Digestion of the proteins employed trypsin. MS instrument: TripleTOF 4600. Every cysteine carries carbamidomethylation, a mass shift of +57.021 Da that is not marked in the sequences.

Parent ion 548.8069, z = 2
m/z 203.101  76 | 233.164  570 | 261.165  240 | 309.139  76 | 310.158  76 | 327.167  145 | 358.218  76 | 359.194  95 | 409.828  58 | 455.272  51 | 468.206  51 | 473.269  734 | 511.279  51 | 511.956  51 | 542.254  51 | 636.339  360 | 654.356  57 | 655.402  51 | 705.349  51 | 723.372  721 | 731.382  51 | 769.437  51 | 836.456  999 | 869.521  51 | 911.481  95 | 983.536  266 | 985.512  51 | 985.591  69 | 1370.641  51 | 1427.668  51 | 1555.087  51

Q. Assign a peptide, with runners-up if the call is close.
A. LFLSYPQTK (secure, 99%)

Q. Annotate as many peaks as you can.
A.
836.46	y7
723.37	y6
233.16	a2
636.34	y5
327.17	int(PQT)
359.19	y3-NH3
310.16	y5-NH3++

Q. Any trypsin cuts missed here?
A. There are none.

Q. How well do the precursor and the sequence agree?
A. Expected m/z 548.8055; deviation +2.6 ppm.